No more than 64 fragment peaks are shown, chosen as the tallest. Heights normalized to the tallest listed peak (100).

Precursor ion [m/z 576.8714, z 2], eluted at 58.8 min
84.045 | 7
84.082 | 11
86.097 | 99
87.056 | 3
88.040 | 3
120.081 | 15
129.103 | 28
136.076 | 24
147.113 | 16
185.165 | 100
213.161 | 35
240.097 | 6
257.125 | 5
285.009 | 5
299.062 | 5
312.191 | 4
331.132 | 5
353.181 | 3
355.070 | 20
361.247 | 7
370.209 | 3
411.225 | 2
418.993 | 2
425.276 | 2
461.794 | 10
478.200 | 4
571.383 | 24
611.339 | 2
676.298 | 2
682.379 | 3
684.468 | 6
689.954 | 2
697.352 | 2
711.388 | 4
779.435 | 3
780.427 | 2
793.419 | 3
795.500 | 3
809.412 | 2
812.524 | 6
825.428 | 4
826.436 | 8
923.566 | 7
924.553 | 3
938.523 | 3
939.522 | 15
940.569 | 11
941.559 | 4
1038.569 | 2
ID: VIQQLPITIK [99%]
PTMs: none; Formula: C54H97N13O14; Theoretical neutral mass: 1151.7278 Da; Error: +0.4 ppm; Share of listed intensity explained: 68%; Bonds covered: 6 of 9; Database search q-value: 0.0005; Precursor neutral mass: 1151.728 Da; Order taken from the database: V1-I2, P6-I7, T8-I9
Matched peaks:
  185.165 a2
  86.097 imm L/I
  213.161 b2
  129.103 y1-H2O
  571.383 y5
  147.113 y1
  84.082 imm K-NH3
  461.794 y8-H2O^2
  84.045 imm Q-NH3
  923.566 y8-NH3
  361.247 y3
  684.468 y6
  812.524 y7
  257.125 int. QQ
  312.191 int. PIT
  370.209 int. IQQ
  795.500 y7-NH3
  425.276 int. LPIT

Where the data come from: Derived from Plasmodium falciparum 3D7. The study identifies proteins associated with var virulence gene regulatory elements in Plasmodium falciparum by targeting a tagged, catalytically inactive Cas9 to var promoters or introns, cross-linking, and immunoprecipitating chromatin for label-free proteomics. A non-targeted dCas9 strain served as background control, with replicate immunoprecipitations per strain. Recorded for this sample: strain: 3D7. For digestion, trypsin was used. Data were collected with HCD fragmentation on Q Exactive HF-X.